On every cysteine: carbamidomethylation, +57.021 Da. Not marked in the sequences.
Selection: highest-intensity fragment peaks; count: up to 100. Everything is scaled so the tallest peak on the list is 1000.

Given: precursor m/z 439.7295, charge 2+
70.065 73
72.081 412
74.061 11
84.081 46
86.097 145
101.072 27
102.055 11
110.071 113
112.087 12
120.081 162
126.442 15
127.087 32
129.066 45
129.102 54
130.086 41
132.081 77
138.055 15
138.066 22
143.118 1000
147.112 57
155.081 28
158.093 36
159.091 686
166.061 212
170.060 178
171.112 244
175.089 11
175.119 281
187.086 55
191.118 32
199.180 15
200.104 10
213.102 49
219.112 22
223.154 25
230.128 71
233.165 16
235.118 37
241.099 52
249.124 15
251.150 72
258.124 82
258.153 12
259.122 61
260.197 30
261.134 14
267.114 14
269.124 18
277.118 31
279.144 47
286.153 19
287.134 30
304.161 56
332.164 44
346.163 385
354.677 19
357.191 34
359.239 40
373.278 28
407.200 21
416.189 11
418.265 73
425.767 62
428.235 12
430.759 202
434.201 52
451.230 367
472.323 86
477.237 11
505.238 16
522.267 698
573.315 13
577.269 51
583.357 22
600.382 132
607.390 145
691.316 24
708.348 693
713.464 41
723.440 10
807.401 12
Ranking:
1. AVWAFER (99%)
Modifications: none; Molecular formula: C42H59N11O10; Mass error: -0.2 ppm; Matched intensity: 67%; Residues the ladder does not order: A1-V2
What each peak is: 72.081 imm V | 102.055 imm E | 112.087 imm R-NH3 | 120.081 imm F | 143.118 a2 | 158.093 y1-NH3 | 159.091 imm W | 171.112 b2 | 175.119 y1 | 191.118 internal-AF-CO | 219.112 internal-AF | 230.128 internal-WA-CO | 249.124 internal-FE-CO | 258.124 internal-WA | 277.118 internal-FE | 286.153 y2-H2O | 287.134 y2-NH3 | 304.161 y2 | 346.163 y5-NH3^2 | 354.677 y5^2 | 357.191 b3 | 434.201 y3-NH3 | 451.230 y3 | 505.238 y4-NH3 | 522.267 y4 | 691.316 y5-NH3 | 708.348 y5

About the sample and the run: Species: Sordaria macrospora. Recorded for this sample: strain: R19027 (wild type); genotype: wild type; genome: PRJNA391581; material: mycelium; time: 7 days; medium: BMM liquid medium; method: trypsin digestion, pH 8. Protease used: trypsin.